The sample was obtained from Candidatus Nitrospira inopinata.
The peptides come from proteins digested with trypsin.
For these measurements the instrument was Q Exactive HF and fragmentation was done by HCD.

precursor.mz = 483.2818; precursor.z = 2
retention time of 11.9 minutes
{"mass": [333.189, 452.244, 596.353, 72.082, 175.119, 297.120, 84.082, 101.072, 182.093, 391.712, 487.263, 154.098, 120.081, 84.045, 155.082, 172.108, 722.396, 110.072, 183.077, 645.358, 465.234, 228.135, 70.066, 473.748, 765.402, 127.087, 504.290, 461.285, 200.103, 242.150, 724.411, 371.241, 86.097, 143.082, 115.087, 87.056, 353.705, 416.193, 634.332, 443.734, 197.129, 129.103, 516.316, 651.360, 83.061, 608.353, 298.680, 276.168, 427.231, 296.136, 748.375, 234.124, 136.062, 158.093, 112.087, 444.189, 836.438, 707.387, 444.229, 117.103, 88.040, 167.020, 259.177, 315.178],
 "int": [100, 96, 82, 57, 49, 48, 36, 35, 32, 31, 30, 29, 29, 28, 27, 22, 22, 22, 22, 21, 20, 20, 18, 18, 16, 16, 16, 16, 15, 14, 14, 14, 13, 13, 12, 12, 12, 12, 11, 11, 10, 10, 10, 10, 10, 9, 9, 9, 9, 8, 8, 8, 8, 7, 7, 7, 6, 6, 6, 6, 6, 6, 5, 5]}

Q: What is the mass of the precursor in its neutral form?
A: 964.549 Da, calculated as (m/z − 1.00728) × 2.

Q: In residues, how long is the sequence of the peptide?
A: Residue count: 9.

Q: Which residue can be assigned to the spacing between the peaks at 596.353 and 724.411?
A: The gap comes to 128.058. The residue that fits is glutamine (Q), residue mass 128.059.

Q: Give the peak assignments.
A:
mz,ion
596.353,y5
72.082,V immonium
175.119,y1
101.072,Q immonium
84.045,Q-NH3 immonium
70.066,P immonium
242.150,b3
724.411,y6
371.241,y3
143.082,b2
115.087,a2
298.680,y5++
158.093,y1-NH3
112.087,R-NH3 immonium
707.387,y6-NH3

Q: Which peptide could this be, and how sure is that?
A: AAVQPQPVR
Posterior probability: 0.98